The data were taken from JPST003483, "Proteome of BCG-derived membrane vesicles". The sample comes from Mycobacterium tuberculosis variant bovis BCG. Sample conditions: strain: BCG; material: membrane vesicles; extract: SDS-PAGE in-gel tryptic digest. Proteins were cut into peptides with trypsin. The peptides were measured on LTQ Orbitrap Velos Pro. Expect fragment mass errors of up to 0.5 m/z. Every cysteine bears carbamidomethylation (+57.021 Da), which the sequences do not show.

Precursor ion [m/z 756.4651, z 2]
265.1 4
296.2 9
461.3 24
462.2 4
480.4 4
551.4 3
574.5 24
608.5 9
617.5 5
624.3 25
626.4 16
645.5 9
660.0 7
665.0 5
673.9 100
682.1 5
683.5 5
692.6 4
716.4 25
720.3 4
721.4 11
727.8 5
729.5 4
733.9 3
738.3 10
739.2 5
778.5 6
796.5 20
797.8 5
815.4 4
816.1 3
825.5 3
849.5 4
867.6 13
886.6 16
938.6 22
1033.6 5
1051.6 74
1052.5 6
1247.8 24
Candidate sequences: {"IATGALVGLAALPVVF": 0.90}
Modifications: none; Theoretical neutral mass: 1510.9123 Da; Precursor mass error: +2.2 ppm; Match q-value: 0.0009; Species: Mycobacterium tuberculosis; Precursor neutral mass: 1510.916 Da; Termini: one end was not made by the enzyme; Order taken from the database: I1-V7, P13-V14, V15-F16
Fragment annotation:
| m/z | ion |
|---|---|
| 265.1 | y2 |
| 461.3 | y4 |
| 574.5 | y5 |
| 645.5 | y6 |
| 716.4 | y7 |
| 886.6 | y9 |
| 626.4 | b7 |
| 683.5 | b8 |
| 796.5 | b9 |
| 867.6 | b10 |
| 938.6 | b11 |
| 1051.6 | b12 |
| 1247.8 | b14 |
| 608.5 | b7-H2O |
| 778.5 | b9-H2O |
| 849.5 | b10-H2O |
| 1033.6 | b12-H2O |
| 462.2 | y4 isotope |
| 1052.5 | b12 isotope |